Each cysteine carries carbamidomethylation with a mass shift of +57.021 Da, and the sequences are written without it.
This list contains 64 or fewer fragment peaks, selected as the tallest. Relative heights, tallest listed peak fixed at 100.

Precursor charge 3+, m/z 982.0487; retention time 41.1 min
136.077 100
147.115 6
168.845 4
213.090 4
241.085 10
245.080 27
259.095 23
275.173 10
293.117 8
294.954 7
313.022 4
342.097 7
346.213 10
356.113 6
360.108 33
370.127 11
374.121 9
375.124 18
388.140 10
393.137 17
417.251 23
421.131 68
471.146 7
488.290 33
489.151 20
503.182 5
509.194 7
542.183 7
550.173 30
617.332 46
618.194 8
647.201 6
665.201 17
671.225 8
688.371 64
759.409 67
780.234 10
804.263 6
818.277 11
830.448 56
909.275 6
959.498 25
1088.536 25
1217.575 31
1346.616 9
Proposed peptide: EEYEDDEEEGEDEEEEEAAAEAAAGAK
Certainty: 0.98
Precursor mass error: +6.2 ppm
Backbone bonds with an ion: 14 of 26
From protein: Nucleosome assembly protein 1-like 5 (NAP1L5, Q96NT1)
Position in protein: 142-168
Neutral mass: 2943.124 Da
Matched peaks: {"y1": 147.12, "y3": 275.17, "y4": 346.21, "y5": 417.25, "y6": 488.29, "y7": 617.33, "y8": 688.37, "y9": 759.41, "y10": 830.45, "y11": 959.50, "y12": 1088.54, "y13": 1217.58, "y14": 1346.62, "b2": 259.10, "b2-H2O": 241.09, "internal ED": 245.08, "internal EY": 293.12, "internal EDD-H2O": 342.10, "internal DEE-H2O": 356.11, "internal EDD": 360.11, "internal EEE-H2O": 370.13, "internal DEE": 374.12, "internal EEE": 388.14, "internal EDDE": 489.15, "imm. Y": 136.08}

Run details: The biological material was derived from Homo sapiens. These are HCD spectra.